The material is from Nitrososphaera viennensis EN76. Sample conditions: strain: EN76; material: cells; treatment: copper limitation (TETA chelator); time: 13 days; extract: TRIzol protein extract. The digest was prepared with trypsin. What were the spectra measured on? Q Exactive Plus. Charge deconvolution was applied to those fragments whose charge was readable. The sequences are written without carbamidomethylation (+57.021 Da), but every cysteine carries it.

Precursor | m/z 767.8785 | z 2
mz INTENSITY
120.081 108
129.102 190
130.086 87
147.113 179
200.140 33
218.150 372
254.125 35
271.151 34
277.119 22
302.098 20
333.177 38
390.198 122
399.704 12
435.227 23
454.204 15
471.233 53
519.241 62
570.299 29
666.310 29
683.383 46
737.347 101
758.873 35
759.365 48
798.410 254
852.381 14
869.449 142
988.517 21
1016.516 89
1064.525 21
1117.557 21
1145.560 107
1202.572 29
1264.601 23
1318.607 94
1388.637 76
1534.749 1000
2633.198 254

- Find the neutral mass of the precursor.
  Using (m/z − 1.00728) × 2, the mass is 1533.742 Da.

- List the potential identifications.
  NRAEVLDAFEGDAK (prob. 99%)

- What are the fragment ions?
  y1+ at 147.113 | y2+ at 218.150 | y3+ at 333.177 | y4+ at 390.198 | y5+ at 519.241 | y6+ at 666.310 | y7+ at 737.347 | y8+ at 852.381 | y10+ at 1064.525 | y12+ at 1264.601 | b2+ at 271.151 | b4+ at 471.233 | b5+ at 570.299 | b6+ at 683.383 | b7+ at 798.410 | b7++ at 399.704 | b8+ at 869.449 | b8++ at 435.227 | b9+ at 1016.516 | b10+ at 1145.560 | b11+ at 1202.572 | b13+ at 1388.637 | y1-H2O+ at 129.102 | y1-NH3+ at 130.086 | y2-H2O+ at 200.140 | b2-NH3+ at 254.125 | b4-NH3+ at 454.204 | a9+ at 988.517 | a10+ at 1117.557 | prec-H2O++ at 758.873 | prec-NH3++ at 759.365 | prec+ at 1534.749 | internal FE at 277.119 | internal EGD at 302.098 | imm F at 120.081

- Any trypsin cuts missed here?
  Missed sites: 1, after R2.

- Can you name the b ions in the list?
  b2, b4, b5, b6, b7, b8, b9, b10, b11 and b13.

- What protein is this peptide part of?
  Probable thymidylate kinase (tmk, A0A060HPK4), residues 142 to 155.

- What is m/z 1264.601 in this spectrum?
  The ion y12+ gives the peak at m/z 1264.601; it corresponds to the last 12 residues (AEVLDAFEGDAK), charge 1+.